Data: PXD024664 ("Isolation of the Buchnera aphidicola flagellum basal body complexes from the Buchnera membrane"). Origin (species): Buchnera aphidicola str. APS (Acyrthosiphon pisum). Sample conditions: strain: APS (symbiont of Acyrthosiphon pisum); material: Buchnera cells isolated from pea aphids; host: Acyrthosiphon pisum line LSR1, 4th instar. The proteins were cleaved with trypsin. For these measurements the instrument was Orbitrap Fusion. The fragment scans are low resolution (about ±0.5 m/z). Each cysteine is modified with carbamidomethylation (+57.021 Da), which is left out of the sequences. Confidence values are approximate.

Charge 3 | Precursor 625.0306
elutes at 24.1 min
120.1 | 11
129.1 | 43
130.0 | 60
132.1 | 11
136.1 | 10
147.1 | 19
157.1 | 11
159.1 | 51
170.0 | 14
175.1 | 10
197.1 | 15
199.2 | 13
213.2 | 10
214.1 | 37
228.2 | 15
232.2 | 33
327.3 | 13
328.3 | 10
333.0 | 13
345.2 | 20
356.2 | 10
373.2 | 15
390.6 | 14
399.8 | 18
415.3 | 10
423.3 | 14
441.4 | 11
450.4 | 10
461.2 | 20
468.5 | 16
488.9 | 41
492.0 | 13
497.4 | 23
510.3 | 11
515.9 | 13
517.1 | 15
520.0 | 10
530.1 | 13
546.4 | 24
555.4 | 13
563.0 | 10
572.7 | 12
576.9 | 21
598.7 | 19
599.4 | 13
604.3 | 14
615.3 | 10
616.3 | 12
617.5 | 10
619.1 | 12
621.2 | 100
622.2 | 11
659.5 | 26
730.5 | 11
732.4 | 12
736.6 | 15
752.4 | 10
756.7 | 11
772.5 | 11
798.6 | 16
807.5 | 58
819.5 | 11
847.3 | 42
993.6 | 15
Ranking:
- RVVISKDTTTIIGGVGEK (confident, 99%)
Modifications: none
Elemental formula: C81H145N23O27
Matched intensity: 18%
Bond coverage: 7 of 17
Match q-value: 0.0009
From protein: Chaperonin GroEL (groEL, P25750)
Position in protein: 322-339
Measured neutral mass: 1872.070 Da
Order not shown by the fragments: R1-I4, K6-D7, G13-E17
Peak identities: 129.1 is a1 or y1-H2O | 659.5 is y7 | 546.4 is y6 | 147.1 is y1 | 468.5 is b4 | 798.6 is b7 | 228.2 is a2 | 555.4 is b5 | 327.3 is a3 | 772.5 is y8 | 450.4 is b4-H2O or b8^2+ | 415.3 is y4-NH3